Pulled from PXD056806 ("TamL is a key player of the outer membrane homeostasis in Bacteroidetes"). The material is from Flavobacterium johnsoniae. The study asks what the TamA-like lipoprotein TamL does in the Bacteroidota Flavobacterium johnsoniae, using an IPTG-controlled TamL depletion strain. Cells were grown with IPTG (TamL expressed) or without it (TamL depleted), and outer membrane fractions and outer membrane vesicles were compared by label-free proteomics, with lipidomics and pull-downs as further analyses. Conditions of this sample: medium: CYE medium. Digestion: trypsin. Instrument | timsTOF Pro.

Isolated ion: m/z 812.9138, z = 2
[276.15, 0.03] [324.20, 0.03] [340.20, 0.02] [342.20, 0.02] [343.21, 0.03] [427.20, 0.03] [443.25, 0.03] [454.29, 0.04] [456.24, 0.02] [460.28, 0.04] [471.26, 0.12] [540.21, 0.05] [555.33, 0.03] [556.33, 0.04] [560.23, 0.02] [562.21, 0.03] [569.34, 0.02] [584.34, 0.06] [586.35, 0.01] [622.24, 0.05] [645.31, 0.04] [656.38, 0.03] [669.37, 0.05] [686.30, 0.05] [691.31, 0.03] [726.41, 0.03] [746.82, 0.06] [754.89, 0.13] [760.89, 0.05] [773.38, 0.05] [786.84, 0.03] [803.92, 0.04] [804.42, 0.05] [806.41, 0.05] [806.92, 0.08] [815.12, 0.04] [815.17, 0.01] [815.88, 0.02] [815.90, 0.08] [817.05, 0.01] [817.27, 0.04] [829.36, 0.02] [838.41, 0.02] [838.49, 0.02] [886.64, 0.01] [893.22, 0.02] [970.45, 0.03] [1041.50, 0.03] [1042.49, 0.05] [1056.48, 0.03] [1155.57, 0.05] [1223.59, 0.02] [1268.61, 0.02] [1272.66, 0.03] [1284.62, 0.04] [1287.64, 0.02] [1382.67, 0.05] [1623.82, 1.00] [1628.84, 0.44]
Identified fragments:
| m/z | ion |
|---|---|
| 340.20 | y3+ +LAH |
| 669.37 | y6+ +DTI |
| 970.45 | y9+ +ADD |
| 1041.50 | y10+ +A |
| 1382.67 | y13+ +VEI |
| 471.26 | b4+ |
| 584.34 | b5+ +I |
| 726.41 | b7+ +AA |
| 324.20 | b3-H2O+ |
| 1268.61 | b12-NH3+ |
| 803.92 | parent-H2O++ |
| 804.42 | parent-H2O++ isotope |
Proposed sequence: NKVEIAADDDTILAH (90%)
Formula: C69H113N19O26 | Calculated mass: 1623.8104 Da | Matched intensity: 15% | Bond coverage: 7 of 14 | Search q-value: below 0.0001 | Protein: MFS transporter, DHA1 family, bicyclomycin/chloramphenicol resistance protein (SAMN05444388_110133, A0A1M5SUJ7) | Residues: 405-419 | Taxon: Flavobacterium johnsoniae | Observed mass: 1623.813 Da | Order not fixed by the main ion series: N1-K2, V3-E4, D10-I12, L13-H15